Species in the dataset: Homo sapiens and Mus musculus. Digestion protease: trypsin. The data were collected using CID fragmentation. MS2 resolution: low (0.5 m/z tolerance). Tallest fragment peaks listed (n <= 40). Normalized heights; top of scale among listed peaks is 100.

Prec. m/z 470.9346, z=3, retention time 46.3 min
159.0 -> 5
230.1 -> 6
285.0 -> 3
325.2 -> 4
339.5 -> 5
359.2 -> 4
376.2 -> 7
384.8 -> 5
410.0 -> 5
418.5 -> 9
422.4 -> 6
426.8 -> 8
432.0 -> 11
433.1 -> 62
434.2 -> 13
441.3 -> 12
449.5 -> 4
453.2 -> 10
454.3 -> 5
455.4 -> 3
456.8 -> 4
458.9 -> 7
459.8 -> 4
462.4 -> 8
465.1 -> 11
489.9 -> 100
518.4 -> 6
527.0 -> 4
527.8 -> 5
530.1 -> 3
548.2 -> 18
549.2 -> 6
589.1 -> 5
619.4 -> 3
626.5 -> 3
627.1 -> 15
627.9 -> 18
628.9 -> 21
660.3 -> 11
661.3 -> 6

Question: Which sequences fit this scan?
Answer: [+229.1629]-RGYAWDGK[+229.1629], probability 0.95

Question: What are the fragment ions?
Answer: 489.9 [b6^2]; 433.1 [y2]; 548.2 [y3]; 434.2 [y2 M+1]; 465.1 [precursor-18^3]; 660.3 [b4-17]; 432.0 [b5^2]; 376.2 [y1]; 661.3 [b4-17 M+1]; 549.2 [y3 M+1]; 518.4 [b7^2]; 159.0 [immonium W]